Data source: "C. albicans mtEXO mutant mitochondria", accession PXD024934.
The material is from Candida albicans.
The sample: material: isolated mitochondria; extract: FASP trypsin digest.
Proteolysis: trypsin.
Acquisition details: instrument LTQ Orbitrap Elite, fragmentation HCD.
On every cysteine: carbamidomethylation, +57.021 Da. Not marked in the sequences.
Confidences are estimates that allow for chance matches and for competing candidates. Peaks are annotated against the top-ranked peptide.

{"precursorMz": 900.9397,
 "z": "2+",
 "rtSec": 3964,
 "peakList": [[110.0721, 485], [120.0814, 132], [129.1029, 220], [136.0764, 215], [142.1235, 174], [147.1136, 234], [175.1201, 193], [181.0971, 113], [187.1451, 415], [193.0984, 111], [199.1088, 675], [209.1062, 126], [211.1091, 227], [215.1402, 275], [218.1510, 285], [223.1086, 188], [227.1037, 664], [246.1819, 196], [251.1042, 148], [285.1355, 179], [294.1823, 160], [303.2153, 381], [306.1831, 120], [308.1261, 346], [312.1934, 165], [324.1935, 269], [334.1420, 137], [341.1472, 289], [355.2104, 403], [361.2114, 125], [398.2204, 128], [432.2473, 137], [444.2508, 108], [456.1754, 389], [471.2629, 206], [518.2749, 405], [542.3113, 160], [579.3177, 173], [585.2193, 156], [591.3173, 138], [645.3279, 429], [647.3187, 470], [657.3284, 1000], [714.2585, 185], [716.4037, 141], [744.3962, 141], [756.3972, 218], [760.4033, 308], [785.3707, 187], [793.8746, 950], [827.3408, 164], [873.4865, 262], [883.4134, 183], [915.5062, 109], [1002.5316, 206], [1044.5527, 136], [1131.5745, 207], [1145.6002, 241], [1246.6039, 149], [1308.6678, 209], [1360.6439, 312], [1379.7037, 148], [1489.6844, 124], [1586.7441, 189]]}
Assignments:
y1 +K	147.1136
y2 +A	218.1510
y3 +H	355.2104
y4 +Y	518.2749
y5 +E	647.3187
y6 +I	760.4033
y7 +L	873.4865
y8 +E	1002.5316
y9 +E	1131.5745
y10 +D	1246.6039
y11 +N	1360.6439
y12 +E	1489.6844
y13 +P	1586.7441
y13^2	793.8746
b2 +IT	215.1402
b3 +P	312.1934
y1-H2O	129.1029
b3-H2O	294.1823
a2	187.1451
int PEN	341.1472
int PEND	456.1754
int PENDE	585.2193
int PENDEE	714.2585
Imm-H	110.0721
Imm-Y	136.0764
Potential peptides:
#1 ITPENDEELIEYHAK [99%]
Elemental formula: C79H121N19O29 | Monoisotopic mass: 1799.8578 Da | Bonds covered: 13 of 14 | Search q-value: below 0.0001 | Protein match: Mitochondrial 54S ribosomal protein YmL22 (CAALFM_C403410WA, A0A1D8PLT6) | Protein's organism: Candida albicans | Measured neutral mass: 1799.865 Da | Residues the ladder does not order: I1-T2